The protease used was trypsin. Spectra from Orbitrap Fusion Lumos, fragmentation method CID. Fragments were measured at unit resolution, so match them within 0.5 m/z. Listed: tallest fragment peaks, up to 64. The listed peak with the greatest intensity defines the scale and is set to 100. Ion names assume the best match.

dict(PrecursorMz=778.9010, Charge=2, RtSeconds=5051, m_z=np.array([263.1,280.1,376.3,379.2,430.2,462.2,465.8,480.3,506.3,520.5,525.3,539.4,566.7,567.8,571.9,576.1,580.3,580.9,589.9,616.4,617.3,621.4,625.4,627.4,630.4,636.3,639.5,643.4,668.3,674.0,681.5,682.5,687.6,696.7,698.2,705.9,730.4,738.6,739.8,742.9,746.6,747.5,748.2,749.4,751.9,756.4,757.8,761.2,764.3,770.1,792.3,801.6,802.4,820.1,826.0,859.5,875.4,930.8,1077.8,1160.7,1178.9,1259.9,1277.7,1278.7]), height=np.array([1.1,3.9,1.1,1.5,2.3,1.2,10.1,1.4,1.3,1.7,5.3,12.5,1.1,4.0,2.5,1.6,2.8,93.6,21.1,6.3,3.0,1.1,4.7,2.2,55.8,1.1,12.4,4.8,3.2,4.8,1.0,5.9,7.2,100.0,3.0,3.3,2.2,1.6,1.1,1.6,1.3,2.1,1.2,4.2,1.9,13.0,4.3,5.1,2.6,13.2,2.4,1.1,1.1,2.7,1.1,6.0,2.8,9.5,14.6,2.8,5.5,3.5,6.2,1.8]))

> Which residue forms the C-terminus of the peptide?
It is phenylalanine (F).

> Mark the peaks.
280.1 y2 +NF | 627.4 y5 +FTV | 643.4 b3 +(tmt)-LYH | 730.4 b4 +S | 859.5 b5 +E | 930.8 b6 +A | 465.8 b6^2 | 1077.8 b7 +F | 539.4 b7^2 | 1178.9 b8 +T | 589.9 b8^2 | 1277.7 b9 +V | 639.5 b9^2 | 696.7 b10^2 +N | 625.4 b3-18 | 1160.7 b8-18 | 580.9 b8-18^2 | 1259.9 b9-18 | 630.4 b9-18^2 | 770.1 p-18^2 | 1278.7 b9 isotope

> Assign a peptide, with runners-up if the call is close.
(tmt)-LYHSEAFTVNF
Certainty: firm
Other possibilities: -

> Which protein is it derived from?
Alpha-1-antitrypsin (SERPINA1, P01009), residues 161 to 171.

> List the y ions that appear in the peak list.
y2 and y5.

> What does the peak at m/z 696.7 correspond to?
m/z: 696.7 | Ion: b10^2 | Description: the first 10 residues (LYHSEAFTVN), charge 2+

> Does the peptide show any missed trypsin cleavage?
Count: 0.